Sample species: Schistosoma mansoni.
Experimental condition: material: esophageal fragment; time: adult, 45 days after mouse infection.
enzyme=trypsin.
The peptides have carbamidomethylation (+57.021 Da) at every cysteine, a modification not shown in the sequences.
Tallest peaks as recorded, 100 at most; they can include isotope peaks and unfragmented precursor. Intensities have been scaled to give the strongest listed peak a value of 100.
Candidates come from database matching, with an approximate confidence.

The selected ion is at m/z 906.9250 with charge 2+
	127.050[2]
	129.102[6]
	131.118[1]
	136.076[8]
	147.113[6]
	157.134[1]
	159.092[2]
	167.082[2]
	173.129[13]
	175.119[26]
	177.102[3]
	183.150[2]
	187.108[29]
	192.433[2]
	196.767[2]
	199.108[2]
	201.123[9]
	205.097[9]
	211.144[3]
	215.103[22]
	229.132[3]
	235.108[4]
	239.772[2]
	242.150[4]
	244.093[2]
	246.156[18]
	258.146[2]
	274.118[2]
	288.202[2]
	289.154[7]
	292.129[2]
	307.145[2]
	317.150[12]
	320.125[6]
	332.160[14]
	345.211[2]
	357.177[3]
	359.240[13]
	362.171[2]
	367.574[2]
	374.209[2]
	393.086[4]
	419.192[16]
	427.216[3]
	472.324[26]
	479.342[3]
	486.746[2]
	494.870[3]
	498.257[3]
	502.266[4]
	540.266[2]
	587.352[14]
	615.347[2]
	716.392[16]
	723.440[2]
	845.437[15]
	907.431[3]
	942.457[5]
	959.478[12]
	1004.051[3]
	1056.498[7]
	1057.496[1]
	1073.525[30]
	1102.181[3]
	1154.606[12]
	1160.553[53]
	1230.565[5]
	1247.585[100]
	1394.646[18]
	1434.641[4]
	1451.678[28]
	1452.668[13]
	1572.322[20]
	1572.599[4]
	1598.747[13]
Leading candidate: DVFGFSSNNEEDLIAR
Posterior probability: 99%
PTMs: none | Chemical formula: C78H117N21O29 | Monoisotopic mass: 1811.8326 Da | Mass error: +1.6 ppm | Explained intensity: 71% | Species: Schistosoma mansoni | Measured neutral mass: 1811.835 Da | Residues the ladder does not order: D1-V2
Ion assignments: 1247.585 [y11+], 1160.553 [y10+], 1073.525 [y9+], 187.108 [a2+], 1451.678 [y13+], 175.119 [y1+], 472.324 [y4+], 215.103 [b2+], 246.156 [y2+], 1394.646 [y12+], 419.192 [b4+], 716.392 [y6+], 845.437 [y7+], 587.352 [y5+], 359.240 [y3+], 1598.747 [y14+], 959.478 [y8+], 205.097 [internal FG], 1056.498 [y9-NH3+], 942.457 [y8-NH3+], 1230.565 [y11-NH3+], 235.108 [internal FS], 1434.641 [y13-NH3+], 229.132 [y2-NH3+], 177.102 [internal FG-CO], 292.129 [internal GFS], 244.093 [internal NE], 362.171 [b3+], 274.118 [internal GFS-H2O], 1057.496 [y9-NH3+ isotope]